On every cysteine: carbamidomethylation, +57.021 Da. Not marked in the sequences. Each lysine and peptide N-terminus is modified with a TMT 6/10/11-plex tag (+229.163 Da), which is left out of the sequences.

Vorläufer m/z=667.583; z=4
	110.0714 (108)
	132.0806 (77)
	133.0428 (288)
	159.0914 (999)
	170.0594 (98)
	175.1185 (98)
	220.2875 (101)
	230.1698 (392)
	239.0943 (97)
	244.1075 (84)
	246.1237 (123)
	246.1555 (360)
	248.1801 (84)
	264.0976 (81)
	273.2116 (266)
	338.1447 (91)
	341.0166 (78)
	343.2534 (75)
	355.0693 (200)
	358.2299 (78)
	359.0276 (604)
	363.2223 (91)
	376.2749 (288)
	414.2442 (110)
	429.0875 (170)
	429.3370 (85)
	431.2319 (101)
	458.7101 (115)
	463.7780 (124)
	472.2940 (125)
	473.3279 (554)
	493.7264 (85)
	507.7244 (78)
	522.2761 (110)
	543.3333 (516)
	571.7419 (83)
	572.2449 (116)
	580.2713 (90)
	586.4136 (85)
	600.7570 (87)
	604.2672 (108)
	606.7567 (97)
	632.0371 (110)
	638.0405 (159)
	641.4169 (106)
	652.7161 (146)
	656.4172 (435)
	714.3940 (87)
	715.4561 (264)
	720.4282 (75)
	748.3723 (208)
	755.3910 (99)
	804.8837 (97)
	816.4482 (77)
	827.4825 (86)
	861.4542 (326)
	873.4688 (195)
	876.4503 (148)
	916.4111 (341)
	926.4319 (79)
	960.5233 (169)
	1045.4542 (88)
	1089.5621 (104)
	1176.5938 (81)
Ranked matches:
- IEALCGWLAEHLEPSQENDAR | 0.99
PTMs: only the fixed ones
Formula: C112[13C]4H180N31[15N]O38S
Calculated mass: 2666.2962 Da
Share of listed intensity explained: 44%
Bond coverage: 13 of 20
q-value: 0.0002
Species: Oceanidesulfovibrio marinus
Residues the ladder does not order: L8-H11, P14-Q16, E17-D19
Annotated peaks: 110.0714 is H immonium, 133.0428 is C(cam) immonium, 159.0914 is W immonium, 175.1185 is y1, 230.1698 is whole tag, 246.1555 is y2, 338.1447 is int AEH, 343.2534 is b1, 458.7101 is y8^2, 472.2940 is b2, 543.3333 is b3, 604.2672 is y5, 656.4172 is b4, 755.3910 is b11^2, 804.8837 is y14^2, 816.4482 is b5, 873.4688 is b6, 876.4503 is b13^2, 916.4111 is y8, 926.4319 is y16^2, 1045.4542 is y9

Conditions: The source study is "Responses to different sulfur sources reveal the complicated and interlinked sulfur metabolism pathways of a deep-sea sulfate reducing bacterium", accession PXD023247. This one is from Oceanidesulfovibrio marinus. Conditions of this sample: run type: fraction series; strain: CS1; material: cells. Digested with trypsin. Mass spectrometer: Q Exactive Plus. Fragmentation method: HCD.